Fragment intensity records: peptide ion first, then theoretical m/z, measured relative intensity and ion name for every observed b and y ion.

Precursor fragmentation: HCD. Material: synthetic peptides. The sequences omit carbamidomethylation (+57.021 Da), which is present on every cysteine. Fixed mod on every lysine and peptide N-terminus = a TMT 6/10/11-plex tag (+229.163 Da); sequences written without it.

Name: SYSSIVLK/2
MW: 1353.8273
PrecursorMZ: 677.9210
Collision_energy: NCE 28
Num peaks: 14
317.202 59 b1+
376.276 100 y1+
480.266 37 b2+
489.360 61 y2+
567.298 28 b3+
588.428 64 y3+
654.330 33 b4+
701.512 20 y4+
767.414 39 b5+
788.544 21 y5+
866.482 44 b6+
875.576 23 y6+
979.566 24 b7+
1038.640 15 y7+

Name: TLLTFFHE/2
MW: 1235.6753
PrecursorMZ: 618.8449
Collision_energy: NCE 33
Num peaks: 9
285.119 100 y2+
331.218 6 b1+
432.188 17 y3+
444.302 13 b2+
545.318 20 b7++
557.386 17 b3+
658.434 37 b4+
805.502 68 b5+
952.570 69 b6+

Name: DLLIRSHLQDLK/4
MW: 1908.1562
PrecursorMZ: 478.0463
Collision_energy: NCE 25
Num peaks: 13
345.197 7 b1+
366.726 7 y4++
376.276 60 y1+
435.933 53 b9+++
474.275 100 b10+++
489.360 27 y2+
511.970 7 b11+++
522.329 13 y11+++
532.824 80 b7++
589.366 60 b8++
604.387 60 y3+
710.909 27 b10++
732.445 7 y4+

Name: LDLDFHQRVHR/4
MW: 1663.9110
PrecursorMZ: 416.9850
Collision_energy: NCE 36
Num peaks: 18
175.119 40 y1+
278.160 21 y6+++
284.177 3 y4++
312.178 7 y2+
327.183 6 y7+++
343.254 24 b1+
348.207 25 y5++
411.246 7 y3+
416.736 42 y6++
458.281 100 b2+
490.270 29 y7++
547.784 19 y8++
571.365 13 b3+
604.326 2 y9++
661.839 2 y10++
686.392 38 b4+
695.406 1 y5+
833.461 3 b5+

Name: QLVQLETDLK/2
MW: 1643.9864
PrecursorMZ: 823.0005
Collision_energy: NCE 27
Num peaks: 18
358.229 50 b1+
376.276 30 y1+
471.313 48 b2+
489.360 100 y2+
570.381 58 b3+
604.387 10 y3+
698.440 32 b4+
705.434 26 y4+
811.524 21 b5+
834.477 28 y5+
940.567 22 b6+
947.561 24 y6+
1041.614 7 b7+
1075.620 34 y7+
1156.641 65 b8+
1174.688 29 y8+
1269.725 13 b9+
1287.772 25 y9+

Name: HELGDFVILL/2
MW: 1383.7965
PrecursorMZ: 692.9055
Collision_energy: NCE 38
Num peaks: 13
132.102 1 y1+
245.186 17 y2+
367.229 8 b1+
391.206 100 b5++
464.740 52 b6++
496.272 12 b2+
514.274 7 b7++
609.356 8 b3+
666.377 3 b4+
781.404 58 b5+
928.473 48 b6+
1027.541 35 b7+
1140.625 6 b8+